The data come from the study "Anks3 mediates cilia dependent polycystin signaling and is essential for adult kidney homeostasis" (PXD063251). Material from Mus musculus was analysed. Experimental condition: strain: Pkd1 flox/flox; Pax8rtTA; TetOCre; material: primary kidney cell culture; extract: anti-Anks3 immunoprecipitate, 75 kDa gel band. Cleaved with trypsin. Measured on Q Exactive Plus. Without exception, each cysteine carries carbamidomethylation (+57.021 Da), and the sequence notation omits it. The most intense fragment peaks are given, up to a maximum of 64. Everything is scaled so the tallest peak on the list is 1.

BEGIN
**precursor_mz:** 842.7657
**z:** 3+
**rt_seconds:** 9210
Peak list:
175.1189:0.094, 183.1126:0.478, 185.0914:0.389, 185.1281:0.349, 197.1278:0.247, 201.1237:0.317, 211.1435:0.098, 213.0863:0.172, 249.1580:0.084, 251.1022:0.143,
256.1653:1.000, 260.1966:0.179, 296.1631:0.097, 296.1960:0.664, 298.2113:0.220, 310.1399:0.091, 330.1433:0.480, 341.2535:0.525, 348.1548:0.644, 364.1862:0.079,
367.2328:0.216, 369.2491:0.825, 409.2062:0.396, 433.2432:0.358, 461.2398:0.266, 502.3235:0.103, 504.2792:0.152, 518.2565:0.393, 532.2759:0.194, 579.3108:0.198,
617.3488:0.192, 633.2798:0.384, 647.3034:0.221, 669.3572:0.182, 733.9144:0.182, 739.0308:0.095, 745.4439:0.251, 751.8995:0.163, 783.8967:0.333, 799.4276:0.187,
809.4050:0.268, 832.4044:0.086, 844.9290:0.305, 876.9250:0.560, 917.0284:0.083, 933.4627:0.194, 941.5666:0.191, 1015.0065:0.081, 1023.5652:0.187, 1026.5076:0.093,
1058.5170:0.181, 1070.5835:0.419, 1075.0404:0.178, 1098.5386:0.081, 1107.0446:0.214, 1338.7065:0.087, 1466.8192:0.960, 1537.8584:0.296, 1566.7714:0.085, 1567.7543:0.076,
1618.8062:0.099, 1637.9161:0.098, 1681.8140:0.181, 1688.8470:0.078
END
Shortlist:
#1 VTLPSYLAN(+0.98)GGDGFQM(+15.99)IKDELLK, very high, 98%
Modified residues: deamidation on N9 and oxidation on M16; Calculated mass: 2525.2723 Da; Intensity explained: 43%; Backbone bonds with an ion: 13 of 22; From protein: 5'-nucleotidase (Nt5e, Q61503); Species: Mus musculus; Precursor neutral mass: 2525.275 Da; Stretches of unproven order: V1-T2, G10-D12, G13-I17, E20-L21, L22-K23
Identified fragments: 260.1966 y(2)+, 502.3235 y(4)+, 617.3488 y(5)+, 745.4439 y(6)+, 669.3572 y(11)++, 1566.7714 y(14)+, 783.8967 y(14)++, 1681.8140 y(15)+, 876.9250 y(16)++, 933.4627 y(17)++, 1015.0065 y(18)++, 1058.5170 y(19)++, 1107.0446 y(20)++, 201.1237 b(2)+, 941.5666 y(8)-CH4SO+, 751.8995 y(14)-CH4SO++, 832.4044 y(15)-H2O++, 1688.8470 y(16)-CH4SO+, 844.9290 y(16)-CH4SO++, 1075.0404 y(20)-CH4SO++, 1098.5386 y(20)-NH3++, 183.1126 b(2)-H2O+, 296.1960 b(3)-H2O+, 330.1433 int PSY-H2O, 348.1548 int PSY, 364.1862 int SYL, 461.2398 int LPSY, 532.2759 int PSYLA, 647.3034 int PSYLAN(+0.98)